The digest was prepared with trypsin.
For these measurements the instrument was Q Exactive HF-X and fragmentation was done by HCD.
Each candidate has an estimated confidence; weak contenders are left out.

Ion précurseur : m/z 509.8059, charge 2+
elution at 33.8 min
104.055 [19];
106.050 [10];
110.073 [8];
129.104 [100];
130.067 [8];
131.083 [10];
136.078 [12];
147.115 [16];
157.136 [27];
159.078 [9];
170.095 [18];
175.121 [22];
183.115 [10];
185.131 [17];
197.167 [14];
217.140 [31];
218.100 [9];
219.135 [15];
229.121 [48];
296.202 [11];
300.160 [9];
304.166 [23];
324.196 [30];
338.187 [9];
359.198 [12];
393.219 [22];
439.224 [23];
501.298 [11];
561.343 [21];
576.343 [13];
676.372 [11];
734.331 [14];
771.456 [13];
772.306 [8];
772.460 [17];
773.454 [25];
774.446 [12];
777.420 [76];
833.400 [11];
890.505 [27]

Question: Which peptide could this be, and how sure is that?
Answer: KITDSVSLR
Est. probability: 0.99
Close rivals: none

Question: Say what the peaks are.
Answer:
175.121	y1
561.343	y5
676.372	y6
777.420	y7
890.505	y8

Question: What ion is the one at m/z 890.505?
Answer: m/z 890.505 is assigned as y8, that is, the last 8 residues (ITDSVSLR), charge 1+.